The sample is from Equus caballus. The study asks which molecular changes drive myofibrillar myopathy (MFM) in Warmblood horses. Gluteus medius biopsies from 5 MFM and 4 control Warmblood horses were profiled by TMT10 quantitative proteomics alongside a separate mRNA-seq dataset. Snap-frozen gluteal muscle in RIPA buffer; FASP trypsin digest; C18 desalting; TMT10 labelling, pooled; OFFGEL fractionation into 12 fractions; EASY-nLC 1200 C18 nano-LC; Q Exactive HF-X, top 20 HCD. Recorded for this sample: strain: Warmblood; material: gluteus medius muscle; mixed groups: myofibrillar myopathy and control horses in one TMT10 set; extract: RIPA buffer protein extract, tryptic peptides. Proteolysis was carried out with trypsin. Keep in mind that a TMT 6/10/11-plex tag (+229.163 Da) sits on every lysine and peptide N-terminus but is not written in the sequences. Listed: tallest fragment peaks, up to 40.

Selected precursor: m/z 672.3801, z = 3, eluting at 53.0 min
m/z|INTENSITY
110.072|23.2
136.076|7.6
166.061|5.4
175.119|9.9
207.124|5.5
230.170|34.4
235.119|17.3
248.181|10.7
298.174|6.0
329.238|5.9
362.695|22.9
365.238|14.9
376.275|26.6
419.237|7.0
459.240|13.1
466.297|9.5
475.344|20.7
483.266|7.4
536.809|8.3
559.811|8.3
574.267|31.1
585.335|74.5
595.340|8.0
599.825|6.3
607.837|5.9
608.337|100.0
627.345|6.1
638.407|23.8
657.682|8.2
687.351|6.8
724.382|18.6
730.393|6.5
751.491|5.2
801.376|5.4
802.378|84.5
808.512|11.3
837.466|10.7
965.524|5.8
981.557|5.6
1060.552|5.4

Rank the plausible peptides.
VHEELQNQGLYVK (0.99)

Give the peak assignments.
110.07 immonium H, 136.08 immonium Y, 230.17 whole tag, 298.17 b3^2, 329.24 b1, 362.70 b4^2, 376.28 y1, 419.24 b5^2, 466.30 b2, 475.34 y2, 483.27 b6^2, 595.34 b3, 638.41 y3, 724.38 b4, 751.49 y4, 808.51 y5, 837.47 b5, 965.52 b6